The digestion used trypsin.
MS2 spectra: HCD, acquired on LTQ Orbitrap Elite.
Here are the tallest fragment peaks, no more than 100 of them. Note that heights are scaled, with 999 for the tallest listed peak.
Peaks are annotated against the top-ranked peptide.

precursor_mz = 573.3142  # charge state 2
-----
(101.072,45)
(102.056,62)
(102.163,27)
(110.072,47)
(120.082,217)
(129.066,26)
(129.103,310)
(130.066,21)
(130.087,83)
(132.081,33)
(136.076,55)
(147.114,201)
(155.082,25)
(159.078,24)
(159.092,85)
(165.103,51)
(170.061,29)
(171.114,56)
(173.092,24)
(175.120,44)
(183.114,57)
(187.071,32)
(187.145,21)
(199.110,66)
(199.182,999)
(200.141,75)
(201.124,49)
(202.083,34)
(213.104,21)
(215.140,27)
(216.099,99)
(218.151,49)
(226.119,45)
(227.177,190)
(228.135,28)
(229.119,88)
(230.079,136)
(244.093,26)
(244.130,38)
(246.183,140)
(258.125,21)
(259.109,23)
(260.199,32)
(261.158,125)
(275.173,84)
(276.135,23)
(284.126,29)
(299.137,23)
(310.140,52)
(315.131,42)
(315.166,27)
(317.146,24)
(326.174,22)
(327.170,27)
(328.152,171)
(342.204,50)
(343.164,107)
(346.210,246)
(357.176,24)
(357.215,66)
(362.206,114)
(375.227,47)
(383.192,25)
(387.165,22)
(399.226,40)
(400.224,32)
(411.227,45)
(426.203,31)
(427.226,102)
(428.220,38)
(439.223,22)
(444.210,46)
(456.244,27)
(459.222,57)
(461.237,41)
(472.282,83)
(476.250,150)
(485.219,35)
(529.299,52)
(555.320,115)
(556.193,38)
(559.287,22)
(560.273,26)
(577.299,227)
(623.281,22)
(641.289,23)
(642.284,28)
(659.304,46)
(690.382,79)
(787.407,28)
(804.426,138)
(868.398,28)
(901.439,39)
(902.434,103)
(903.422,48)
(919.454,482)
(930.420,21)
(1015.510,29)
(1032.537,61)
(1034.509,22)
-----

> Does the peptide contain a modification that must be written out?
Modifications to report: none.

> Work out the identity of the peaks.
129.103 (y1-H2O), 130.087 (y1-NH3), 147.114 (y1), 187.145 (internal LT-CO), 199.182 (a2), 200.141 (internal NL-CO), 201.124 (internal ID-CO), 202.083 (internal DN-CO), 215.140 (internal LT), 216.099 (internal TN), 227.177 (b2), 228.135 (internal NL), 229.119 (internal ID), 230.079 (internal DN), 244.130 (y2-NH3), 261.158 (y2), 299.137 (internal TNT-H2O), 317.146 (internal TNT), 342.204 (b3), 343.164 (internal IDN), 362.206 (y3), 439.223 (b4-NH3), 444.210 (internal DNLT), 456.244 (b4), 459.222 (y4-NH3), 476.250 (y4), 559.287 (y5-H2O), 560.273 (y5-NH3), 577.299 (y5), 690.382 (y6), 787.407 (y7-NH3), 804.426 (y7), 901.439 (y8-H2O), 902.434 (y8-NH3), 919.454 (y8), 1015.510 (y9-NH3), 1032.537 (y9)

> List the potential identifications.
LIDNLTNTNK, 99%